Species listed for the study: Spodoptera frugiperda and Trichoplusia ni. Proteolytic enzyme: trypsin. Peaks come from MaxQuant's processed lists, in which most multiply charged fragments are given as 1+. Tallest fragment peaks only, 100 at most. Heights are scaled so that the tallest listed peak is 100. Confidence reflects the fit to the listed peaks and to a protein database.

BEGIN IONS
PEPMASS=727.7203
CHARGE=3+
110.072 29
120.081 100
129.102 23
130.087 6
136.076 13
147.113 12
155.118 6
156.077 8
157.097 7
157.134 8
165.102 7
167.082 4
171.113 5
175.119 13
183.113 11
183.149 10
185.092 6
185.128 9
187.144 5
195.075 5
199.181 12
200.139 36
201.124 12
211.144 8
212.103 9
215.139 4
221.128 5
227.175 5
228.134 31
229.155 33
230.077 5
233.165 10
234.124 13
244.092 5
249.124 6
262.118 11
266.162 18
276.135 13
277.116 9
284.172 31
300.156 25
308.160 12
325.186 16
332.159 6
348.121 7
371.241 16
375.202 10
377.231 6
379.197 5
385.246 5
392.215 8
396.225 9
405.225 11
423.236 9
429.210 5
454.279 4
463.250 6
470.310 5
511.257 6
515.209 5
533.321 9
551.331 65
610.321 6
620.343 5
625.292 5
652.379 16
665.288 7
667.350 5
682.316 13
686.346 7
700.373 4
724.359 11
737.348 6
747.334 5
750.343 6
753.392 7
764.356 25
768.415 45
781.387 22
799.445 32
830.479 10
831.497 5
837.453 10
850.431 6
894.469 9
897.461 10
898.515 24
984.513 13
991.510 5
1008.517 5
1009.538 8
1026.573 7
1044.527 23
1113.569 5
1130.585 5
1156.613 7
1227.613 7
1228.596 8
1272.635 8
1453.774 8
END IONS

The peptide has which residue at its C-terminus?
Lysine, i.e. K.

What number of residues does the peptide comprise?
It contains 20 residues.

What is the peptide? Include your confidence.
NPLANDGVINFQVFTPGIHK
How sure: secure, 99%

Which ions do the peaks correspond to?
110.072 imm H
120.081 imm F
129.102 y1-H2O
130.087 y1-NH3
147.113 y1
195.075 b2-NH3
212.103 b2
266.162 y2-H2O
284.172 y2
308.160 b3-NH3
325.186 b3
375.202 internal INF
379.197 b4-NH3
396.225 b4
405.225 internal PGIH
454.279 y4
551.331 y5
625.292 b6
652.379 y6
665.288 b7-NH3
682.316 b7
753.392 a8
764.356 b8-NH3
781.387 b8
799.445 y7
894.469 b9
898.515 y8
1008.517 b10
1009.538 y9-NH3
1026.573 y9
1156.613 y10-NH3